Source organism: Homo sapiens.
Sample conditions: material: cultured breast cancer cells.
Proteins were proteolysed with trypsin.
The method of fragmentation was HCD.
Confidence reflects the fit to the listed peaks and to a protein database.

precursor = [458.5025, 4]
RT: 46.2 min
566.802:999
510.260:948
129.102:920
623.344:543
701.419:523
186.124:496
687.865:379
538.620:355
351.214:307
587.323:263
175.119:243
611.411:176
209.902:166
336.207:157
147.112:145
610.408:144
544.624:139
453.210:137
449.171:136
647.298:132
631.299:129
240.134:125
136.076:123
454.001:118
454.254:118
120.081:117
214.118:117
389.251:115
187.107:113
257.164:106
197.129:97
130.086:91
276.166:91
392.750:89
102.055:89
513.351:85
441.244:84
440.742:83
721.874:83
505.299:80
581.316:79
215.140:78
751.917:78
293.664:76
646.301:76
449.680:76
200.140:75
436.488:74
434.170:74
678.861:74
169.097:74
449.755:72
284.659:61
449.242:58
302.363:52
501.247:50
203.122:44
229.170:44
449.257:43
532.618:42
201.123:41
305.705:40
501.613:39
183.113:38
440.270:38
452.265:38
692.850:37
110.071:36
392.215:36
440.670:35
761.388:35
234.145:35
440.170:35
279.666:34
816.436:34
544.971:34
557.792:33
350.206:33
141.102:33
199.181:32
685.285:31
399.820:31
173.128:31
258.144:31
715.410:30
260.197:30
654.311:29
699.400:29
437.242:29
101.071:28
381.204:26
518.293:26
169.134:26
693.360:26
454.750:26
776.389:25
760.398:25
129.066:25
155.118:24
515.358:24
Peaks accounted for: y1 175.119, y2 276.166, y3 389.251, y4 518.293, y8^2+ 510.260, y9^2+ 566.802, y10^2+ 623.344, y11^2+ 687.865, y12^2+ 751.917, y12^3+ 501.613, y13^2+ 816.436, y13^3+ 544.624, y14^3+ 587.323, y14^4+ 440.742, b2 200.140, b5^2+ 293.664, b6 699.400, b6^2+ 350.206, b12^2+ 721.874, y3-18^2+ 186.124, y9-18^2+ 557.792, y11-18^2+ 678.861, b2-17 183.113, b5-18^2+ 284.659, prec-18^4+ 454.001, int LS-28 173.128, int LT-18 197.129, int LS 201.123, int LT 215.140, int KE-18 240.134, int KE 258.144, immonium E 102.055, prec-18^4+ isotope 454.254
Rank 1: AKEKELLSREEELTR [0.99]
Modifications: none | Formula: C77H135N23O28 | Calculated monoisotopic mass: 1829.9847 Da | Mass error: -2.1 ppm | Protein: Mitogen-activated protein kinase kinase kinase 11 (MAP3K11, Q16584) | Location: 412-426 | Species: Homo sapiens | Observed mass: 1829.981 Da | Order taken from the database: S8-E11